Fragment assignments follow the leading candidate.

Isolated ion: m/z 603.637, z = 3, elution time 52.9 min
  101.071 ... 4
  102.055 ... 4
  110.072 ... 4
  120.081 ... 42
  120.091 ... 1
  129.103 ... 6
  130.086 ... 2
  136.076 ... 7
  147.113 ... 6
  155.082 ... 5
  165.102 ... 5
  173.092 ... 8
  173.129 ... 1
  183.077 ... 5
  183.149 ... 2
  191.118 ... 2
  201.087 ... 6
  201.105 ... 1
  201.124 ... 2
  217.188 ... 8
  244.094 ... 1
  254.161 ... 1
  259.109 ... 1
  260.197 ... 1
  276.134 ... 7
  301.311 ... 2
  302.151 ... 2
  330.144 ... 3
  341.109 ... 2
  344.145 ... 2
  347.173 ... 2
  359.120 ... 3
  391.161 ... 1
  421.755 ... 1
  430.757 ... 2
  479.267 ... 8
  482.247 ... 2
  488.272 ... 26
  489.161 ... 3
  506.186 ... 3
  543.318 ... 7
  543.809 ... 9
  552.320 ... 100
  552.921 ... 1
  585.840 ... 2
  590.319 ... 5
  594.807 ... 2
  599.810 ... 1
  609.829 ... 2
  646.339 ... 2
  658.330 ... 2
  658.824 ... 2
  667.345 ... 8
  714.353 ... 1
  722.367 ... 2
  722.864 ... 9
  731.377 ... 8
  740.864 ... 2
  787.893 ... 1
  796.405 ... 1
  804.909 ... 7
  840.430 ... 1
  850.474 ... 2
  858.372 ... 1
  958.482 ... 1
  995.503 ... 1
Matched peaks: 101.071 (imm(Q)), 102.055 (a1), 120.081 (imm(F)), 129.103 (y1-18), 130.086 (y1-17), 147.113 (y1), 173.092 (a2), 183.077 (b2-18), 201.087 (b2), 244.094 (internal-QD), 254.161 (internal-PR), 276.134 (internal-FQ), 330.144 (b3-18), 347.173 (internal-AFQ), 359.120 (internal-QDD), 391.161 (internal-FQD), 506.186 (internal-FQDD), 543.318 (y9-18^2), 543.809 (y9-17^2), 552.320 (y9^2), 590.319 (y5), 609.829 (y10^2), 658.824 (y11-17^2), 667.345 (y11^2), 722.367 (y12-18^2), 722.864 (y12-17^2), 731.377 (y12^2), 796.405 (y13-17^2), 804.909 (y13^2), 840.430 (y14^2), 850.474 (y7)
Match: EAFQDDPRFLTARDK
Confidence in the match: firm
Competing matches: none close
Modifications: none; Elemental formula: C79H121N23O26; Share of listed intensity explained: 71%; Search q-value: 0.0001; Protein's organism: Mus musculus; Observed mass: 1807.889 Da; Order taken from the database: P7-R8, F9-L10, T11-D14

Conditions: The sample was obtained from Mus musculus. The sample: strain: C57BL/10J; extract: SDS lysate, MED FASP LysC and trypsin digest. Proteins were cut into peptides with trypsin. Mass spectrometer: Q Exactive HF. Fragmentation method: HCD.